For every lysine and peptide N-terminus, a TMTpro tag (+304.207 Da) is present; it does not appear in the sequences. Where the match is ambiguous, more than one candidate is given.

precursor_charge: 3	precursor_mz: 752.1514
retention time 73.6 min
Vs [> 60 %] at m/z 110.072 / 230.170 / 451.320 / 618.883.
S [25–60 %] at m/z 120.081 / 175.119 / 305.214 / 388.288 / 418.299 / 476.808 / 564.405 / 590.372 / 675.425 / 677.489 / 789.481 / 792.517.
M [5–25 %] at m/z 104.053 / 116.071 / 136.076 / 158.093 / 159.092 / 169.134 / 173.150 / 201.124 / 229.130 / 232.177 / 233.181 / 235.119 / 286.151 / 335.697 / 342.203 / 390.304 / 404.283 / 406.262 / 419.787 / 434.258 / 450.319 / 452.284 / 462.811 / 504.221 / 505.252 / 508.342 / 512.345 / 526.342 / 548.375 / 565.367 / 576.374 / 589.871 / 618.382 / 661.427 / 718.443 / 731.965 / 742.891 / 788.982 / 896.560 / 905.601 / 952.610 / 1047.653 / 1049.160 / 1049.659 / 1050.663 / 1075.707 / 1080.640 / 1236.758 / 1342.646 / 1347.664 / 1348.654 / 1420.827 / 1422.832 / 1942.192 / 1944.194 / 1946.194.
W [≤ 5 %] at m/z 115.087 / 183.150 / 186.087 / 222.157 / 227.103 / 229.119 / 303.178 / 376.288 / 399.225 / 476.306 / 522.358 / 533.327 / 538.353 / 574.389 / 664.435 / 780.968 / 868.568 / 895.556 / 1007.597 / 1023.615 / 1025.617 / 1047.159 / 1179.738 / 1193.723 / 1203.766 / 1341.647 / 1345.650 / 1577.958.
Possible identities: {"TKNVQGIIDILK": "99%"}
Modifications: only the fixed ones; Formula: C84[13C]21H183N19[15N]6O27; Precursor mass error: +3.6 ppm; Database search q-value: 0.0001; Source protein: Leucine-rich PPR motif-containing protein, mitochondrial (Lrpprc, Q6PB66); Protein positions: 451-462; Taxon: Mus musculus; Observed mass: 2253.432 Da; Order taken from the database: none
Fragment ions: cleaved tag (305.214) | int IID (342.203) | int GIID (399.225) | b1 (406.262) | b2++ (419.787) | y1 (451.320) | b3++ (476.808) | b4++ (526.342) | y7++ (538.353) | y2 (564.405) | b5++ (590.372) | b6++ (618.883) | b7++ (675.425) | y3 (677.489) | b8++ (731.965) | b9-NH3++ (780.968) | b9++ (789.481) | y4 (792.517) | y5 (905.601) | b3 (952.610) | y7 (1075.707) | b5 (1179.738) | y8 (1203.766) | b6 (1236.758) | b9 (1577.958)

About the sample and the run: The specimen is from Mus musculus. Conditions of this sample: run type: fraction series; material: liver; fraction: 15. The protease used was trypsin. The measurements used Orbitrap Exploris 480 as the mass spectrometer and HCD for fragmentation.